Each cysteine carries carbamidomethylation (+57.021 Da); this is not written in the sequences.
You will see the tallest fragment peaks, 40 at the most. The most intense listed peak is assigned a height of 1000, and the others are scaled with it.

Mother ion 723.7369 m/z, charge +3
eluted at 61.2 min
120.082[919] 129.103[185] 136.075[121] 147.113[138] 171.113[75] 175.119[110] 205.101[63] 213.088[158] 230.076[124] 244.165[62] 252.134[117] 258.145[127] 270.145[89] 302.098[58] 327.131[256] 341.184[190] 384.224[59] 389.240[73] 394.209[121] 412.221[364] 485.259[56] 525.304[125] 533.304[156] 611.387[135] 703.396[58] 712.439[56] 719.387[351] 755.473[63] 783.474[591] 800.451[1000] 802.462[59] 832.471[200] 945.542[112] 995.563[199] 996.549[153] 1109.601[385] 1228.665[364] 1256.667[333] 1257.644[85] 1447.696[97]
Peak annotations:
| m/z | ion |
|---|---|
| 120.082 | imm F |
| 129.103 | y1-H2O |
| 147.113 | y1 |
| 213.088 | internal-PD |
| 230.076 | internal-DN |
| 252.134 | internal-TAP-H2O |
| 258.145 | y2-H2O |
| 270.145 | internal-TAP |
| 327.131 | internal-PDN |
| 341.184 | internal-PTAA |
| 389.240 | y3 |
| 412.221 | internal-PTAAA |
| 525.304 | internal-PTAAAI |
| 611.387 | b5 |
| 703.396 | y7 |
| 712.439 | b6 |
| 783.474 | b7 |
| 800.451 | y8 |
| 995.563 | b9 |
| 1109.601 | b10 |
| 1228.665 | a11 |
| 1256.667 | b11 |
Ranked matches:
1. LIRLDTAPDNFIPTAAAIEK (prob. 0.99)
Molecular formula: C98H161N25O30 | Theoretical neutral mass: 2168.1841 Da | Error: +2.2 ppm | Cleavages seen: 10 of 19 | Order not fixed by the main ion series: L1-D5, P8-D9, T14-A17, I18-E19

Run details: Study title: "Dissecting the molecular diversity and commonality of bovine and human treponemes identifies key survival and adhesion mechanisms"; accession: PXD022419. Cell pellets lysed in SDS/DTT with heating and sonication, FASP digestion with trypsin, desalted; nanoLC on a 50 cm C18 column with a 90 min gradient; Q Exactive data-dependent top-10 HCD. Recorded for this sample: material: cell pellet. Protease: trypsin. Tandem mass spectra were obtained on Q Exactive.